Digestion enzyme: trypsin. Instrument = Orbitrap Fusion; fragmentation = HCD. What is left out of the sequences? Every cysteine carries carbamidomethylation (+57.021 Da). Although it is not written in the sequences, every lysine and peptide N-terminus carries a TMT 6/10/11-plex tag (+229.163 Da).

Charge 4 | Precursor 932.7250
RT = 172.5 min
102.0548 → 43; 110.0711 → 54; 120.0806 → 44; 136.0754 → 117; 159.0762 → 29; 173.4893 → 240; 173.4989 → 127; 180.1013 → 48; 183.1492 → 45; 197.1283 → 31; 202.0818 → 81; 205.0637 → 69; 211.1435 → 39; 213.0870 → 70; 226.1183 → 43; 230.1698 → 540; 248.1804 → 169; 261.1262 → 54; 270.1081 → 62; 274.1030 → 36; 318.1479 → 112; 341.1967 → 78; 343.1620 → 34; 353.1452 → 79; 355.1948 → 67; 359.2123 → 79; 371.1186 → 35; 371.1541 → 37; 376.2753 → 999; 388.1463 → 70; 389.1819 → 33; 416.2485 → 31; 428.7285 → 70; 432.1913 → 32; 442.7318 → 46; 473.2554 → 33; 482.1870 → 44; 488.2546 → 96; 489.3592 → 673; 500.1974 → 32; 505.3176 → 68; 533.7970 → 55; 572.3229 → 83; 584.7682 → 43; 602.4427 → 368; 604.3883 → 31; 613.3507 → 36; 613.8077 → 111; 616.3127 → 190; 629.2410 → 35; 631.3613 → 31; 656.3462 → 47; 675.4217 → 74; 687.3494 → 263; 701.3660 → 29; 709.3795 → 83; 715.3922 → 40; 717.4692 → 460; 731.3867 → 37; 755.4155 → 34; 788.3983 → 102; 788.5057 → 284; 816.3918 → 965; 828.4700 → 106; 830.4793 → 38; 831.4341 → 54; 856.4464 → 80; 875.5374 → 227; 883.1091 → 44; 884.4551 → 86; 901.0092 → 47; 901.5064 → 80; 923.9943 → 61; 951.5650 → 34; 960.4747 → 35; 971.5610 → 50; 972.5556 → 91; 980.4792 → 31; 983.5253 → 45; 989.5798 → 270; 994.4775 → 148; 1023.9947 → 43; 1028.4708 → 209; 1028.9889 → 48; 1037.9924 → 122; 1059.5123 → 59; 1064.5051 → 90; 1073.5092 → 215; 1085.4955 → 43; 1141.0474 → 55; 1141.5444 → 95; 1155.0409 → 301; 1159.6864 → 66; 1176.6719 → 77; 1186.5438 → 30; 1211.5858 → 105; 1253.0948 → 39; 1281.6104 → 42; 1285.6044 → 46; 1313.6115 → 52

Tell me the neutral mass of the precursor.
The expression (m/z − 1.00728) × 4 evaluates to 3726.871 Da.

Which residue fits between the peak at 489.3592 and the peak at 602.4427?
The residue matching the gap of 113.0835 is leucine or isoleucine (L/I), residue mass 113.0841.

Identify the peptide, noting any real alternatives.
#1 EEQAEPDGTEEADKSAYLM[+15.9949]GLNSADLLK (confidence 0.99)

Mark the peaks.
  376.2753 y1
  489.3592 y2
  602.4427 y3
  717.4692 y4
  788.5057 y5
  875.5374 y6
  989.5798 y7
  1159.6864 y9
  359.2123 b1
  488.2546 b2
  616.3127 b3
  687.3494 b4
  816.3918 b5
  1028.4708 b7
  1085.4955 b8
  1186.5438 b9
  994.4775 b14(2+)
  1037.9924 b15(2+)
  1073.5092 b16(2+)
  1155.0409 b17(2+)
  1211.5858 b18(2+)
  1313.6115 b20(2+)
  972.5556 y7-17
  1028.9889 b15-18(2+)
  1064.5051 b16-18(2+)
  788.3983 a5
  159.0762 internal GT
  202.0818 internal NS
  205.0637 internal M[+15.9949]G
  213.0870 internal PD
  261.1262 internal LM[+15.9949]
  270.1081 internal PDG
  274.1030 internal DGT
  318.1479 internal LM[+15.9949]G
  371.1541 internal PDGT
  388.1463 internal NSAD
  432.1913 internal M[+15.9949]GLN
  500.1974 internal PDGTE
  629.2410 internal PDGTEE
  631.3613 internal ADKS
  102.0548 imm E
  136.0754 imm Y
  230.1698 tag ion

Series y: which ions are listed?
y1, y2, y3, y4, y5, y6, y7 and y9.